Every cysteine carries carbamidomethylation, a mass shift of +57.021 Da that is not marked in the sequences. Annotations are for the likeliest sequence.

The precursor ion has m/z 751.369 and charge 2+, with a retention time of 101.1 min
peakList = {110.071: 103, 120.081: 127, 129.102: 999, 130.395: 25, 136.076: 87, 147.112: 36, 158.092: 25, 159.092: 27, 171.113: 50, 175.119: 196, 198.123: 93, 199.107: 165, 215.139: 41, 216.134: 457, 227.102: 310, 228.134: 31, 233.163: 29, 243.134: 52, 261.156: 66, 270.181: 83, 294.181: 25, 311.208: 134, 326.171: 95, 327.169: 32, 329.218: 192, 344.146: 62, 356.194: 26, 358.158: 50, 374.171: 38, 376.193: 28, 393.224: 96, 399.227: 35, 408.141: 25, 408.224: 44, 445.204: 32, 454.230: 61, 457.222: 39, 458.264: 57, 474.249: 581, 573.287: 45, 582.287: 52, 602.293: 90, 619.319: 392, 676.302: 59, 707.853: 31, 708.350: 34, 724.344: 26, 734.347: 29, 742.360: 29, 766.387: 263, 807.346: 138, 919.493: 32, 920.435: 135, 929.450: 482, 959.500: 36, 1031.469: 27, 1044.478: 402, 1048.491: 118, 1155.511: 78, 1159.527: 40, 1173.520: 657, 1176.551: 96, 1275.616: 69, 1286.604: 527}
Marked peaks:
mz,ion
120.081,imm. F
136.076,imm. Y
158.092,y1-NH3
175.119,y1
198.123,b2-H2O
199.107,b2-NH3
215.139,IE-CO internal
216.134,b2
227.102,PE internal
243.134,IE internal
311.208,b3-H2O
329.218,b3
358.158,IED internal
374.171,FPE internal
376.193,y3-NH3
393.224,y3
408.141,EDY internal
445.204,PEFA internal
458.264,b4
573.287,b5
602.293,y5-NH3
619.319,y5
707.853,y11++
708.350,y11++ 13C
742.360,precursor-H2O++
766.387,y6
929.450,y7
1044.478,y8
1155.511,y9-H2O
1173.520,y9
1286.604,y10
Candidates:
- SKIEDYFPEFAR (prob. 0.99)
Mods: none
Chemical formula: C70H100N16O21
Bonds covered: 9 of 11
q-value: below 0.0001

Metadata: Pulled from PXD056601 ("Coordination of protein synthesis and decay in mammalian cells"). Source species: Mus musculus. Digest: trypsin. Spectra were acquired by HCD fragmentation; the instrument was Orbitrap Exploris 480.